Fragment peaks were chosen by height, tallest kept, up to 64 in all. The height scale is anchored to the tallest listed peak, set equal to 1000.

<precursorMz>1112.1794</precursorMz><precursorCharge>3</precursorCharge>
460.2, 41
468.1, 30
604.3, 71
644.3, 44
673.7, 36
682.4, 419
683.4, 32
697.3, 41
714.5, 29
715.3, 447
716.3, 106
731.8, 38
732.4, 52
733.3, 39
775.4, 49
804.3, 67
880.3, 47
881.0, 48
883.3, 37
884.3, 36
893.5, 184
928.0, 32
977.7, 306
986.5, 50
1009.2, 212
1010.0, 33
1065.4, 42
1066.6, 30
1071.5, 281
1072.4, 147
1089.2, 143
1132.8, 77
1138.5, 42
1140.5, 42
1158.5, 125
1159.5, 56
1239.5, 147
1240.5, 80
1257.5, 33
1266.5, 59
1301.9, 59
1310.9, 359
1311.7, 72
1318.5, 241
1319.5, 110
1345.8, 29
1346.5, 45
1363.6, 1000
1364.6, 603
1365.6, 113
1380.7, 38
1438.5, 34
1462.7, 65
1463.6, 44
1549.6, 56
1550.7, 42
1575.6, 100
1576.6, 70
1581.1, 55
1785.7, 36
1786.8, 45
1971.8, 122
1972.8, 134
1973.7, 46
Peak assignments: 604.3: y5; 804.3: y7 +AE; 1065.4: y9 +NF; 1266.5: y11 +SN; 1363.6: y12 +P; 682.4: y12++; 1462.7: y13 +V; 731.8: y13++; 1549.6: y14 +S; 775.4: y14++; 880.3: y16++ +PL; 1009.2: y18++ +PC(+57.02); 1089.2: y19++ +C(+57.02); 1132.8: y20++ +S; 1310.9: y23++ +PC(+57.02)V; 460.2: b2 +(+229.16)-DD; 644.3: b4 +PS; 715.3: b5 +A; 1071.5: b8 +PC(+57.02)V; 1158.5: b9 +S; 1318.5: b10 +C(+57.02); 1575.6: b12 +PC(+57.02); 1785.7: b14 +PL; 893.5: b14++; 1971.8: b16 +SV; 986.5: b16++; 1380.7: y25-H2O++; 697.3: b5-H2O; 1140.5: b9-H2O; 928.0: b15-H2O++; 977.7: b16-H2O++; 1066.6: y9 isotope; 1072.4: b8 isotope; 1159.5: b9 isotope; 1319.5: b10 isotope; 1364.6: y12 isotope; 1463.6: y13 isotope; 1550.7: y14 isotope; 1576.6: b12 isotope; 1786.8: b14 isotope; 1972.8: b16 isotope
Possible sequences: {"(+229.16)-DDPSAPC(+57.02)VSC(+57.02)PC(+57.02)PLSVPSNNFAEGC(+57.02)VLR": "99%"}
Chemical formula: C136[13C]4H221N38[15N]O47S4
Monoisotopic mass: 3333.5089 Da
Intensity explained: 83%
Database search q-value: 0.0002
From protein: Laminin subunit alpha-5 (LAMA5, O15230)
Observed mass: 3333.516 Da
Stretches of unproven order: D1-D2, P3-S4, P6-V8, P11-C12, P13-L14, S18-N19, N20-F21, A22-E23, G24-R28

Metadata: Organism: Homo sapiens. Digestion of the proteins employed trypsin. Acquisition: CID on Orbitrap Fusion. Fragments were measured at unit resolution, so match them within 0.5 m/z.